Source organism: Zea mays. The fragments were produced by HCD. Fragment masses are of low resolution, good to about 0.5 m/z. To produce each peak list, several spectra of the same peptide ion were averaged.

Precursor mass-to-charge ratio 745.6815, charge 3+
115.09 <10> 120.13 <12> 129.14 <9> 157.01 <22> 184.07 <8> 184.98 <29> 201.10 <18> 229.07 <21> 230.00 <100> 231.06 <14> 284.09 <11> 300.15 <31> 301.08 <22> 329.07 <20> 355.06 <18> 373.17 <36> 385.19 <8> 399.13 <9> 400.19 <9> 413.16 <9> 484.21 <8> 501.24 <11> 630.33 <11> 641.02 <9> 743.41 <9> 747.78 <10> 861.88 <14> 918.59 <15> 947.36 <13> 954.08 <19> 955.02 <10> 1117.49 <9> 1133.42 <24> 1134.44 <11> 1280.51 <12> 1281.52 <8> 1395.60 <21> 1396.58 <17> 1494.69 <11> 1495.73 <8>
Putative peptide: NN[Deamidated]VALDIVDFGESDDEKPEK (0.70); N[Deamidated]NVALDIVDFGESDDEKPEK (0.30)
Fragment matches for the first candidate: y3 +PEK 373.17, y4 +K 501.24, y5 +E 630.33, y8 +SDD 947.36, y10 +GE 1133.42, y11 +F 1280.51, y11++ 641.02, y12 +D 1395.60, y13 +V 1494.69, y13++ 747.78, y15++ +DI 861.88, y16++ +L 918.59, y17++ +A 954.08, b2 +NN[Deamidated] 230.00, b3 +V 329.07, b4 +A 400.19, y1-H2O 129.14, y3-H2O 355.06, y4-NH3 484.21, immonium F 120.13, y10 iso1 1134.44, y11 iso1 1281.52, y12 iso1 1396.58, y13 iso1 1495.73